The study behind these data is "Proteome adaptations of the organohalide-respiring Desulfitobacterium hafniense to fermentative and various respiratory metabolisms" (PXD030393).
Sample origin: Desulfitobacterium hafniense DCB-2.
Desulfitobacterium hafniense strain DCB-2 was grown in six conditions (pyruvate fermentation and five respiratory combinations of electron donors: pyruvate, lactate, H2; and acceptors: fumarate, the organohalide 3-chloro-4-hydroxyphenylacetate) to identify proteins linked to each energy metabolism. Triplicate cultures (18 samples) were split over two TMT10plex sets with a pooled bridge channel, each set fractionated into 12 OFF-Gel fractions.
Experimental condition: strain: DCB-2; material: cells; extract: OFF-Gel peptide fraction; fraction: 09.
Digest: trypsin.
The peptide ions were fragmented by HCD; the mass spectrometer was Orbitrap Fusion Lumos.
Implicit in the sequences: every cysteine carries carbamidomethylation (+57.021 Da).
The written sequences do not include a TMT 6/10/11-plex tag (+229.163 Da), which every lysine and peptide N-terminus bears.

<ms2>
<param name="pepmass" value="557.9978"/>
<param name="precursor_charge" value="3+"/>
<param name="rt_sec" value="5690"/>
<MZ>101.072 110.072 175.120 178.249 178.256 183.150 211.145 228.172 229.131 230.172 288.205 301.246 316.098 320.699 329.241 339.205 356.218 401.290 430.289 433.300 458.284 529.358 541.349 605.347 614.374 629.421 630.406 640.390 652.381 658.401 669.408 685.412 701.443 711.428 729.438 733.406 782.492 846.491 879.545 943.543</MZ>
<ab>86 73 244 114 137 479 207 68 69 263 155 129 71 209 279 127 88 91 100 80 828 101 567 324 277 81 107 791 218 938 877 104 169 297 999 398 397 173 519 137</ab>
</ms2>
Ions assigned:
y1 +R	175.120
y2 +L	288.205
y3 +I	401.290
y5 +GM[+15.9949]	605.347
y6 +Q	733.406
y7 +L	846.491
y8 +P	943.543
b1 +V	329.241
b2 +E	458.284
b4 +VT	658.401
b5 +A	729.438
y5-64	541.349
y6-64	669.408
y7-64	782.492
y8-64	879.545
b4-18	640.390
b5-18	711.428
a1	301.246
a2	430.289
a3	529.358
a4	630.406
a5	701.443
internal PL-28	183.150
internal PL	211.145
internal PLQ	339.205
imm Q	101.072
tag ion	230.172
Peptide matches:
1. VEVTAPLQGM[+15.9949]ILR | 99%
Calculated monoisotopic mass: 1670.9592 Da | Bond coverage: 10 of 12 | From protein: Ribosome hibernation promoting factor (hpf, B8FYZ1) | Location: 50-62 | Organism: Desulfitobacterium hafniense | Order taken from the database: V3-T4, G9-M10